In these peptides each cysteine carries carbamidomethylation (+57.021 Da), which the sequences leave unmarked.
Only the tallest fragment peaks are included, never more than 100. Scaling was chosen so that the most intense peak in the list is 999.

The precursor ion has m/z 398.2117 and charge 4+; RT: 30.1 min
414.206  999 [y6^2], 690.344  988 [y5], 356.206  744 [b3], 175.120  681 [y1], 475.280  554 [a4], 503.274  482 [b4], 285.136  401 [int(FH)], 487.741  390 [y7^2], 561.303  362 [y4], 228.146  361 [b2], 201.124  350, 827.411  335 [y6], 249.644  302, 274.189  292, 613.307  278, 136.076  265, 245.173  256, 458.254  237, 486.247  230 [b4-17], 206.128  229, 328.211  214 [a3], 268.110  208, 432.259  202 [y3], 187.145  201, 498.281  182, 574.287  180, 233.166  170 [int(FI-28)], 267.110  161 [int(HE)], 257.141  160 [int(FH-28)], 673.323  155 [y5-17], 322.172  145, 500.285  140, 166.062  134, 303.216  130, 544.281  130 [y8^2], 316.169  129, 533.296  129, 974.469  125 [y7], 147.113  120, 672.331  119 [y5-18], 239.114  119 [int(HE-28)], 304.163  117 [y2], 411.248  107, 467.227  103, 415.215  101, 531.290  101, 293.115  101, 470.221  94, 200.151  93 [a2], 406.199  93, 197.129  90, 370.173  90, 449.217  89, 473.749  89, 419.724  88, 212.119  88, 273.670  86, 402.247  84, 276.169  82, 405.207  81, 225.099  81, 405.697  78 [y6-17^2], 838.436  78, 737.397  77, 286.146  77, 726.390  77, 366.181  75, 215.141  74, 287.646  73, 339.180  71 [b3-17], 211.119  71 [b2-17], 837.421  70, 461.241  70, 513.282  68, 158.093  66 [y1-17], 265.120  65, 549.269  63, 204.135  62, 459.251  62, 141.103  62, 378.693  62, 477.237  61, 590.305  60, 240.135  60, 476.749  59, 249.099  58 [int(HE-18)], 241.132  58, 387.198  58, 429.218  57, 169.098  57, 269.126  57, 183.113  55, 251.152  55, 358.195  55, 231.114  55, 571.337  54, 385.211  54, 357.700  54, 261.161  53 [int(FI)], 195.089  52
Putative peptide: RAQFIFHEEKER (prob. 99%)
PTMs: none
Elemental formula: C71H108N22O20
From protein: Complement C3 (C3, A0A6J2C6Z1)
Taxon: Zalophus californianus
Neutral mass: 1588.818 Da
Residues the ladder does not order: R1-A2

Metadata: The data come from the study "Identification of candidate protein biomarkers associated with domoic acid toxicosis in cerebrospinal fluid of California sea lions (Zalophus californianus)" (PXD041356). The origin of the sample is Zalophus californianus. Sample conditions: material: cerebrospinal fluid; setting: stranded animals in rehabilitation, collected post-mortem. Digestion: trypsin. MS instrument: Orbitrap Fusion Lumos.